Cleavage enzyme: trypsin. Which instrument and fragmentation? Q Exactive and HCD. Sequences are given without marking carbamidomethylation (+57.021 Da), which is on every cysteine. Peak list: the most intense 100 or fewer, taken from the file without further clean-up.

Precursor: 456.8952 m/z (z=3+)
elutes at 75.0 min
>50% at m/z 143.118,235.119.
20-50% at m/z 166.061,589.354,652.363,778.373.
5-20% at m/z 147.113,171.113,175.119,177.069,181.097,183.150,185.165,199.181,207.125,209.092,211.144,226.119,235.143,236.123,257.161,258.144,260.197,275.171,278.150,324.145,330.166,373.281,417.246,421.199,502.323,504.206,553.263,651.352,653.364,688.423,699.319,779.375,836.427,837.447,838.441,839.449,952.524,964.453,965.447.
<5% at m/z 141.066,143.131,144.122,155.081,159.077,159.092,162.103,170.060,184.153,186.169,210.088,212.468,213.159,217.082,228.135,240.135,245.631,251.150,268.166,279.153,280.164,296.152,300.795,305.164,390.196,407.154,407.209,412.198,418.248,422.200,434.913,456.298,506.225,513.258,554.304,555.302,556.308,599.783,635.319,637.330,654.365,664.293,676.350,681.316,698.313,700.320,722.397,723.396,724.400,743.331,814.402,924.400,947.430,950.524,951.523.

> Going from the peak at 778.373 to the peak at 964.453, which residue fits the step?
Here the gap is 186.080, a match for tryptophan (W) with its residue mass of 186.079.

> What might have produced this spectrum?
GLPHWPQYDQK
P(correct): 0.99

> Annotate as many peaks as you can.
147.113: y1 | 275.171: y2 | 390.196: y3 | 553.263: y4 | 681.316: y5 | 778.373: y6 | 964.453: y7 | 599.783: y9++ | 171.113: b2 | 268.166: b3 | 296.152: b5++ | 257.161: y2-H2O | 258.144: y2-NH3 | 664.293: y5-NH3 | 947.430: y7-NH3 | 143.118: a2 | 407.154: internal-QYD | 412.198: internal-WPQ | 421.199: internal-PHW | 504.206: internal-PQYD | 159.092: Imm-W | 144.122: a2 isotope | 422.200: internal-PHW isotope | 779.375: y6 isotope

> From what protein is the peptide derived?
Liver carboxylesterase B-1 (Q63010), residues 511 to 521 (other genes whose proteins hold it: 4).

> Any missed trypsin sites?
No, none.

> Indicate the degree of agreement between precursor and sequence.
Calculation gives m/z 456.8947, hence an error of +1.1 ppm.

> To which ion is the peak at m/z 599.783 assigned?
The m/z 599.783 peak is y9++, meaning the last 9 residues (PHWPQYDQK), charge 2+.